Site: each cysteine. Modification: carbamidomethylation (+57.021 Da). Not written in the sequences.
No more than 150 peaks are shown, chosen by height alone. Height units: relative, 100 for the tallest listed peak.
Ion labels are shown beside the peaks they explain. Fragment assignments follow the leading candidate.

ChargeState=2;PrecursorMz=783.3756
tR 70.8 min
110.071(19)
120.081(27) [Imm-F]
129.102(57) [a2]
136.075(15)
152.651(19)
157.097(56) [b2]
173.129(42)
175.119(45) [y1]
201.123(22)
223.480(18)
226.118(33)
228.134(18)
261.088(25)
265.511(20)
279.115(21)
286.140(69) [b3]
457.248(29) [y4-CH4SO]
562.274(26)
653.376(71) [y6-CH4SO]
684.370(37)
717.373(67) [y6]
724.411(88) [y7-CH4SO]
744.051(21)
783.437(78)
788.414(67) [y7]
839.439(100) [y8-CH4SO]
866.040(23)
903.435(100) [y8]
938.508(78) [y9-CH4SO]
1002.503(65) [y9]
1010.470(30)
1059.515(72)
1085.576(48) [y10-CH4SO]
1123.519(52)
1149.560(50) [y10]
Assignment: GVEMFVDAPVAQM[Oxidation]R
Probability: 0.99
Chemical formula: C67H108N18O21S2
Theoretical neutral mass: 1564.7378 Da
Explained intensity: 63%
Backbone bonds with an ion: 8 of 13
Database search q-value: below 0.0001
Protein: Arginine decarboxylase (TGME49_280700, A0A125YK43)
Residues the ladder does not order: G1-V2, P9-M13

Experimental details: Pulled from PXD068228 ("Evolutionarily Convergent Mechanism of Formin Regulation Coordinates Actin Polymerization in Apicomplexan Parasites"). Derived from Toxoplasma gondii ME49. Conditions of this sample: strain: ME49; extract: in-gel tryptic digest. Digested with trypsin. Data acquired on Orbitrap Eclipse.